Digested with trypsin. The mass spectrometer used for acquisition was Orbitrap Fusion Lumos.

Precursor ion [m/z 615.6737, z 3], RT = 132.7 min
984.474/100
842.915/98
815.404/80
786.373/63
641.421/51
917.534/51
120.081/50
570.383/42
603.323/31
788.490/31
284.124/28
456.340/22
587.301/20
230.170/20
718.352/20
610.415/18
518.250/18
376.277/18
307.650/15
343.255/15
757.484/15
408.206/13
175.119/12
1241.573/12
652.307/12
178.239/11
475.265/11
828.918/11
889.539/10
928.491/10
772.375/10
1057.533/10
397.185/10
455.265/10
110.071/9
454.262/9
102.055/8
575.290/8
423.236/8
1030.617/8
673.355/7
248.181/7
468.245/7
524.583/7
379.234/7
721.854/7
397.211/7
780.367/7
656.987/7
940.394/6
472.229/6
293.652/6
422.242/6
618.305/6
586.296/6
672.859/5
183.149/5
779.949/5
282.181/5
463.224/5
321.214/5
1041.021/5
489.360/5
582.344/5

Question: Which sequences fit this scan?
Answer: [+229.1629]-LINAFELPDQSVNR (very high, 99%)

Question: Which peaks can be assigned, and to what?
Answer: 102.055 = imm(E) | 120.081 = imm(F) | 175.119 = y1 | 230.170 = whole tag | 293.652 = y5-NH3++ | 343.255 = b1 | 408.206 = y7++ | 456.340 = b2 | 475.265 = y4 | 570.383 = b3 | 586.296 = y5-NH3 | 603.323 = y5 | 641.421 = b4 | 718.352 = y6 | 788.490 = b5 | 815.404 = y7 | 889.539 = a6 | 917.534 = b6 | 928.491 = y8 | 1030.617 = b7 | 1057.533 = y9

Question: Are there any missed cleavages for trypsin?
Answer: None.